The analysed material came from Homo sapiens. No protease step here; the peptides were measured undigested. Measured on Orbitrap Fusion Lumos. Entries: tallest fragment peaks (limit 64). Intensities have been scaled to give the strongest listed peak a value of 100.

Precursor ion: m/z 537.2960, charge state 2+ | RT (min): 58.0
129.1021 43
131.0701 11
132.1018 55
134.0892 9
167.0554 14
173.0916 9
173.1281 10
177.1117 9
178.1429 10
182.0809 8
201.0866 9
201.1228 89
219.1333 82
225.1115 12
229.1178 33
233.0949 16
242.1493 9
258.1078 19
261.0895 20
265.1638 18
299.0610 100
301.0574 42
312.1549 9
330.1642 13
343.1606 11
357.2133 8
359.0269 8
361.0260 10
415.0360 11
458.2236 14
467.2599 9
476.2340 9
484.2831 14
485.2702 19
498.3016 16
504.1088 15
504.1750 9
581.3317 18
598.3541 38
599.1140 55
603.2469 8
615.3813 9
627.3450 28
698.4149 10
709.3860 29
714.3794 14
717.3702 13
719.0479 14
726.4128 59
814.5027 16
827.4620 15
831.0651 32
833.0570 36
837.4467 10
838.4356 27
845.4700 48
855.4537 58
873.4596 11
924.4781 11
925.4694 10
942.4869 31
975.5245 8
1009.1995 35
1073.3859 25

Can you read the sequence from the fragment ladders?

The neutral mass is 1072.577 Da for the 2+ precursor at m/z 537.2960.

y series (read from the C-terminus; start 19.018, water plus a proton):
y1 132.1018: +113.0840 = L/I
y2 219.1333: +87.0315 = S
y4 476.2340: +257.1007 = possibly A + W, or E + Q (order not shown)
y6 717.3702: +241.1362 = possibly L/I + Q (order not shown)
y7 845.4700: +128.0998 = K
From: last y ion; to: whole peptide (MH+); difference: 228.11 = possibly D + L/I, or E + V (order not shown)

b series | from N-terminus | start H+ (1.007):
b2 229.1178: +228.1105 = possibly D + L/I, or E + V, or M + P (order not shown)
b3 357.2133: +128.0955 = K
b4 485.2702: +128.0569 = Q
b5 598.3541: +113.0839 = L/I
b6 726.4128: +128.0587 = Q
b7 855.4537: +129.0409 = E
b8 942.4869: +87.0332 = S
The last b ion falls 113.09 short of MH+ minus water, which corresponds to L/I

What the steps support is <gap 228.1105>KQLQESL; they leave the rest open. Each L may be isoleucine.

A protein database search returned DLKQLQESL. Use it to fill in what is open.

Gap 228.1105 -> DL (228.111)
Peptide mass: 1072.576 Da (calculated).

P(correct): 99%
Interpreted peaks: 132.1018 = y1 | 201.1228 = a2 | 219.1333 = y2 | 229.1178 = b2 | 242.1493 = internal QL | 258.1078 = internal QE | 330.1642 = y3-H2O | 357.2133 = b3 | 458.2236 = y4-H2O | 467.2599 = b4-H2O | 476.2340 = y4 | 485.2702 = b4 | 498.3016 = internal KQLQ | 581.3317 = b5-NH3 | 598.3541 = b5 | 698.4149 = a6 | 709.3860 = b6-NH3 | 717.3702 = y6 | 726.4128 = b6 | 827.4620 = y7-H2O | 837.4467 = b7-H2O | 838.4356 = b7-NH3 | 845.4700 = y7 | 855.4537 = b7 | 924.4781 = b8-H2O | 942.4869 = b8